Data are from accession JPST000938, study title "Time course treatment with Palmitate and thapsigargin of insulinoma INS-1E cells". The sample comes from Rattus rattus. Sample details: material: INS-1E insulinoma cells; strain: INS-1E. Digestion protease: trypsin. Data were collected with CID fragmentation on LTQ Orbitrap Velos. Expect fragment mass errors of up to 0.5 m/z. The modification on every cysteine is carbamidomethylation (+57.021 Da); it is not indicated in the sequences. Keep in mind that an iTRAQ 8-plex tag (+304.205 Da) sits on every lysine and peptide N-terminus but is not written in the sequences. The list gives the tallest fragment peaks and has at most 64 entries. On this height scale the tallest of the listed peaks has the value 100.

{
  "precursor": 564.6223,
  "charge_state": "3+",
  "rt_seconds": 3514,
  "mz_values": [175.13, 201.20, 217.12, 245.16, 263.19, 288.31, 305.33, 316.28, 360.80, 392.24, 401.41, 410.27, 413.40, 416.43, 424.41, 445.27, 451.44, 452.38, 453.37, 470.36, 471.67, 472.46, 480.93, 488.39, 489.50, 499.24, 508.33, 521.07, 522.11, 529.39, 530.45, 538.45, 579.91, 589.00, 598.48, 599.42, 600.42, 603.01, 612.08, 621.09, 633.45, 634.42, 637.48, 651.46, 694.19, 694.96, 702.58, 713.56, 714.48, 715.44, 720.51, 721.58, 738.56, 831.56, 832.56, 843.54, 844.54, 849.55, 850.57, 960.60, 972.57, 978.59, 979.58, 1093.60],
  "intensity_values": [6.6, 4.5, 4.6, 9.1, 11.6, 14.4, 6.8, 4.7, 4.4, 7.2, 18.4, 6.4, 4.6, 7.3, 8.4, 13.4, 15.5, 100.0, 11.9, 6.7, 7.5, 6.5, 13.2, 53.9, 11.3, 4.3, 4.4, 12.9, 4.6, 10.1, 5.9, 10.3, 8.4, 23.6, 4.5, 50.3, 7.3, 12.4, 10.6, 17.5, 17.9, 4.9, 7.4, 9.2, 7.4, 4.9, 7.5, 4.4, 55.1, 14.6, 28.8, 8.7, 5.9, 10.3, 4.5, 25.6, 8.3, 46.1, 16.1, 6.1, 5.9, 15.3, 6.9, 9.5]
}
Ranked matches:
1) FFDEES[-18.0106]YSLLR, probability 85%
2) another sequence or form, probability 15%
Molecular formula: C72[13C]7H114N17[15N]O23; Mass error: -3.5 ppm; Intensity explained: 75%; Source protein: Translocon-associated protein subunit delta (Ssr4, Q07984)
Assignments:
  175.13 y1 +R
  288.31 y2 +L
  401.41 y3 +L
  201.20 y3²⁺
  488.39 y4 +S
  651.46 y5 +Y
  720.51 y6 +S[-18.0106]
  360.80 y6²⁺
  849.55 y7 +E
  978.59 y8 +E
  1093.60 y9 +D
  621.09 y10²⁺ +F
  452.38 b1 +F
  599.42 b2 +F
  714.48 b3 +D
  843.54 b4 +E
  972.57 b5 +E
  603.01 b7²⁺ +S[-18.0106]Y
  470.36 y4-H2O
  633.45 y5-H2O
  831.56 y7-H2O
  416.43 y7-H2O²⁺
  960.60 y8-H2O
  480.93 y8-H2O²⁺
  538.45 y9-H2O²⁺
  612.08 y10-H2O²⁺
  637.48 b8-H2O²⁺
  424.41 a1
  453.37 b1+i
  489.50 y4+i
  600.42 b2+i
  715.44 b3+i
  721.58 y6+i
  844.54 b4+i
  850.57 y7+i
  979.58 y8+i